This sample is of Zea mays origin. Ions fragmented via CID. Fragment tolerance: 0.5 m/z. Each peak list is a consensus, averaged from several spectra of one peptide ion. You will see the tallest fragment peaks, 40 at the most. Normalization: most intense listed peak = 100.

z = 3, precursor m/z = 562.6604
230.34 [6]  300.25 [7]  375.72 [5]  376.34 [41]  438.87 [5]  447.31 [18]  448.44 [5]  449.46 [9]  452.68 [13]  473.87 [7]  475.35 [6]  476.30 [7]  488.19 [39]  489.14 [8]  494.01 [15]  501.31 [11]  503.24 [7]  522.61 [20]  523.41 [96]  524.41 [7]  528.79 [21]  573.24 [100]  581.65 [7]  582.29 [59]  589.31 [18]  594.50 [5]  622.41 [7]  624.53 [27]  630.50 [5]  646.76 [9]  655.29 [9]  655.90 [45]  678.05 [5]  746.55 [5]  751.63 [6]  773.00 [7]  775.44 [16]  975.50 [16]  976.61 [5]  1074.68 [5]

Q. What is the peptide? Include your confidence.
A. [TMT6plex]-FVIWTESAFK[TMT6plex] [99%]

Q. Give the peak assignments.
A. y1 = 376.34, b5++ = 438.87, y6-H2O++ = 447.31, b2 = 476.30, b6++ = 503.24, y2 = 523.41, y2 M+1 = 524.41, b8-H2O++ = 573.24, b8++ = 582.29, b3 = 589.31, y3 = 594.50, y9++ = 655.29, b4 = 775.44, b7-H2O = 1074.68